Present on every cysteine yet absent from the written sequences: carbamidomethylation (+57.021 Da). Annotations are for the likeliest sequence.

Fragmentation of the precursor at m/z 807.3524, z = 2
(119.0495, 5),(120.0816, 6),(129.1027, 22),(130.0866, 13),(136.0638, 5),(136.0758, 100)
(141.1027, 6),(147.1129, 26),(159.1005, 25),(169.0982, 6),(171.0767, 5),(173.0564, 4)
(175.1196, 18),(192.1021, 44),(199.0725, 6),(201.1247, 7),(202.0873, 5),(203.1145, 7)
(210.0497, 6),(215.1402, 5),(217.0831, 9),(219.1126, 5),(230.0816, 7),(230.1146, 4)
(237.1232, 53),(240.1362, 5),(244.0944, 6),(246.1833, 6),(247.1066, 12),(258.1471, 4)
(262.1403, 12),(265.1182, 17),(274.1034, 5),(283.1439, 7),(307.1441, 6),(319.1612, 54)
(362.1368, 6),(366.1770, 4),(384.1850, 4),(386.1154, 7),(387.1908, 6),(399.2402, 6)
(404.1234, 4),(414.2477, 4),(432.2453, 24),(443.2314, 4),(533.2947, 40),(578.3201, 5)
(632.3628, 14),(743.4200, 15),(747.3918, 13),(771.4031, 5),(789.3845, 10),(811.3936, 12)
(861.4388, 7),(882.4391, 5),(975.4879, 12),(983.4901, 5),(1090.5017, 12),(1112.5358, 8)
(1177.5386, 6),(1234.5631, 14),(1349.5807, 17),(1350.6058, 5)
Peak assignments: 129.1027 y1-H2O; 130.0866 y1-NH3; 136.0758 imm Y; 147.1129 y1; 173.0564 int DG; 199.0725 int TD-H2O; 201.1247 int VT; 215.1402 int TI; 217.0831 int TD; 237.1232 a2; 247.1066 b2-H2O; 262.1403 y2; 265.1182 b2; 274.1034 int TDG; 319.1612 y3; 362.1368 b3-H2O; 387.1908 int TIGD; 432.2453 y4; 533.2947 y5; 632.3628 y6; 747.3918 y7; 861.4388 y8; 975.4879 y9; 1090.5017 y10; 1177.5386 y11; 1234.5631 y12; 1349.5807 y13
First choice: YTDGSDNNDVTIGDK, probability 99%
Theoretical neutral mass: 1612.6853 Da | Precursor error: +3.1 ppm | Explained intensity: 64% | Bonds covered: 13 of 14 | From protein: WD_REPEATS_REGION domain-containing protein (CELE_T02H6.1, A9D0C6)

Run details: Species listed for the study: Caenorhabditis elegans and Homo sapiens. enzyme=trypsin. Peptides were fragmented with HCD and the spectra were recorded on Q Exactive HF.